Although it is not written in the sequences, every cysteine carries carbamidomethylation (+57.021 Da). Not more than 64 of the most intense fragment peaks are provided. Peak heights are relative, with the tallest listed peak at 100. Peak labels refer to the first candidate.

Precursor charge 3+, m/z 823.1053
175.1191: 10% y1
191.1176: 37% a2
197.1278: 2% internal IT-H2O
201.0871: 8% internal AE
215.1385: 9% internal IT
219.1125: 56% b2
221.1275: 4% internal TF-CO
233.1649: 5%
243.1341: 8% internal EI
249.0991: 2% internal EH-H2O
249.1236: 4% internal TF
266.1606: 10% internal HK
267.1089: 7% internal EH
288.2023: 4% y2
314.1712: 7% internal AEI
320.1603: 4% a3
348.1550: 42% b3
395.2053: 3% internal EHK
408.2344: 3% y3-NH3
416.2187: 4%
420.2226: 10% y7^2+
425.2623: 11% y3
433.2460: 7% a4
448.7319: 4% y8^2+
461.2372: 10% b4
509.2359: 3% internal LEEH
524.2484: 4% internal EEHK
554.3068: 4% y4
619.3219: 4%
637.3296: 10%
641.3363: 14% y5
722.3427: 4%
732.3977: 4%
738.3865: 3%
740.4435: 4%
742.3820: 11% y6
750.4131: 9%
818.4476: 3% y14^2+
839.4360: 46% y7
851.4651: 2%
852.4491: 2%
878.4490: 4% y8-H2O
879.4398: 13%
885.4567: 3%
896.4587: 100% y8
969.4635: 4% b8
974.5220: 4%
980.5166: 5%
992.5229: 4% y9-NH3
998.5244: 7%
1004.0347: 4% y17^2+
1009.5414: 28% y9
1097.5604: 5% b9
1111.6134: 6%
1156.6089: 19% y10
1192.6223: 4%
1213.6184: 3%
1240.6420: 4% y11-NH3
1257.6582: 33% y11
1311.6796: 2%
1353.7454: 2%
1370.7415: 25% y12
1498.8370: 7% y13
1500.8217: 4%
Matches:
1) FAEILEEHKITFIGPTSEHIR, 99%
Modified residues: none | Molecular formula: C113H175N29O33 | Precursor error: +1.4 ppm | Share of listed intensity explained: 85% | Backbone bonds with an ion: 17 of 20 | Observed mass: 2466.294 Da | Residues whose order the peaks leave open: F1-A2, L5-E7

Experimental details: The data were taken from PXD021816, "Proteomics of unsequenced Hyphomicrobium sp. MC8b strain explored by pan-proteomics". Material from Hyphomicrobium sp. MC8b was analysed. Conditions of this sample: strain: MC8b; material: cells; medium: mineral minimal medium; time: exponential phase; genome: PRJEB40967. Proteolysis: trypsin. Note that the instrument was Q Exactive HF.